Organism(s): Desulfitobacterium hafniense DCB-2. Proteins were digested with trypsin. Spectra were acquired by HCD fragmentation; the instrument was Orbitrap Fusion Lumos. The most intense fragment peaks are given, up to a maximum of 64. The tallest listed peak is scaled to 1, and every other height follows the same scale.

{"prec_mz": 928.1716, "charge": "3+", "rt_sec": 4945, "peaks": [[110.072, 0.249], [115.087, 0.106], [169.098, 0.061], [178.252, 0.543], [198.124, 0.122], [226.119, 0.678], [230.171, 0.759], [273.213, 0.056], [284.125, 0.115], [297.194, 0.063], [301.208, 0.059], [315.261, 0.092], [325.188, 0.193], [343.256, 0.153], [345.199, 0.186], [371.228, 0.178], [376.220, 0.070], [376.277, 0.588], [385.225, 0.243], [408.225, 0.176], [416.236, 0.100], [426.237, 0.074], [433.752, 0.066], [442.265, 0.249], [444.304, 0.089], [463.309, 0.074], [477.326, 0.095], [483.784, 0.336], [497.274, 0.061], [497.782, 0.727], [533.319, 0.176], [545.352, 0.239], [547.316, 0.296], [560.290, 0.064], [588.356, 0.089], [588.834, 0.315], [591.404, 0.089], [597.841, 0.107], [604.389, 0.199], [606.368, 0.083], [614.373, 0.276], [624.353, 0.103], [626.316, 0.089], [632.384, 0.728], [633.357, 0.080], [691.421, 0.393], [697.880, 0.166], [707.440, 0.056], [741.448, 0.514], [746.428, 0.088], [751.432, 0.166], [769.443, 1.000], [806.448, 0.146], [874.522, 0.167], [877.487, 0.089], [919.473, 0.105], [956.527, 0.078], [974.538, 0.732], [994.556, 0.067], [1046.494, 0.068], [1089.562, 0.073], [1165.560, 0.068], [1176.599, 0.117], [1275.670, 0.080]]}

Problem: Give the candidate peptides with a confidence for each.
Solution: [+229.1629]-LTTSHPQVTAELVSDPADSK[+100.0160]K[+229.1629] (very likely)

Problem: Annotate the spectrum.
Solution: imm(H) 110.072; int. PA 169.098; int. PQ-CO 198.124; int. PQ 226.119; whole tag 230.171; int. DPA 284.125; a1 315.261; int. PQV 325.188; b1 343.256; b5-H2O^2 376.220; y1 376.277; b5^2 385.225; int. PQVT 426.237; b6^2 433.752; b2 444.304; int. PQVTA 497.274; b7^2 497.782; b3 545.352; b8^2 547.316; b9-H2O^2 588.834; b9^2 597.841; y2 604.389; b4-H2O 614.373; b10-H2O^2 624.353; int. PQVTAE 626.316; b4 632.384; b10^2 633.357; y3 691.421; b11^2 697.880; a5 741.448; b5-H2O 751.432; b5 769.443; y4 806.448; y5 877.487; y6-H2O 956.527; y6 974.538; b7 994.556; y7 1089.562; y8 1176.599; y9 1275.670

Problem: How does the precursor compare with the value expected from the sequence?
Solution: The m/z calculates to 928.1673, so the error is +4.6 ppm.

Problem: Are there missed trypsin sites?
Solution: Zero missed sites.